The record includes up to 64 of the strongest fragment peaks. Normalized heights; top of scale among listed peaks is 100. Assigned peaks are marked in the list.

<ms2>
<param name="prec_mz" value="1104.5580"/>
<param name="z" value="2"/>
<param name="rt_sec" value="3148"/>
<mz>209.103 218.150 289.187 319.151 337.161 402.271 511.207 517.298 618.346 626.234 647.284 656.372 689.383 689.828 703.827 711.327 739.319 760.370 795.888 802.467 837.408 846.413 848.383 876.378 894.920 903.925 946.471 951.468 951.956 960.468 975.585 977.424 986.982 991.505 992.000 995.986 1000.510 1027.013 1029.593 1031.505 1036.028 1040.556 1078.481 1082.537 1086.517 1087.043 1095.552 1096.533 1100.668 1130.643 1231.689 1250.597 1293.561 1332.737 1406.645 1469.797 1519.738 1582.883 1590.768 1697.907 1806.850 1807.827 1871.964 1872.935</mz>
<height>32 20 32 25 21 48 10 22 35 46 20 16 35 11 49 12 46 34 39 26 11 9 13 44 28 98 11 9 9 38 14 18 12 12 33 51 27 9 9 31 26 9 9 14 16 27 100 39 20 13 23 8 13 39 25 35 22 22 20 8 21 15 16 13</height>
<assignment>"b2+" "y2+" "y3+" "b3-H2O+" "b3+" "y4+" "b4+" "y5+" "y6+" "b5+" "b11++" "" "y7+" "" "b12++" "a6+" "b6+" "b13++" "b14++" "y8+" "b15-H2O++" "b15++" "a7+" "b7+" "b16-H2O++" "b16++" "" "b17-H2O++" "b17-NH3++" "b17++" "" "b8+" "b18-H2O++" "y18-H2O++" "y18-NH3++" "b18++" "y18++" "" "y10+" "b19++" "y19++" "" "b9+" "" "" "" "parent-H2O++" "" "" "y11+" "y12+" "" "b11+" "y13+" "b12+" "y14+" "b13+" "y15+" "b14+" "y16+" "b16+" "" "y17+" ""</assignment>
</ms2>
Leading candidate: HAQC(pam)DLHTTTNILATDLAAK
Probability correct: 0.90
Chemical formula: C93H154N28O32S; Theoretical neutral mass: 2207.1005 Da; Precursor mass error: +0.4 ppm; Intensity explained: 86%; Backbone bonds with an ion: 19 of 19; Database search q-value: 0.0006; Species: Ectocarpus siliculosus; Measured neutral mass: 2207.101 Da; Stretches of unproven order: none

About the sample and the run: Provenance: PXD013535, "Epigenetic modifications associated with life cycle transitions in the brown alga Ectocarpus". Source organism: Ectocarpus siliculosus. Sample conditions: strain: Ec32; material: histones from isolated nuclei; extract: acid-extracted histones, SDS-PAGE gel band, protease digest. enzyme=trypsin. Tandem mass spectra were obtained on Q Exactive HF-X by means of HCD fragmentation.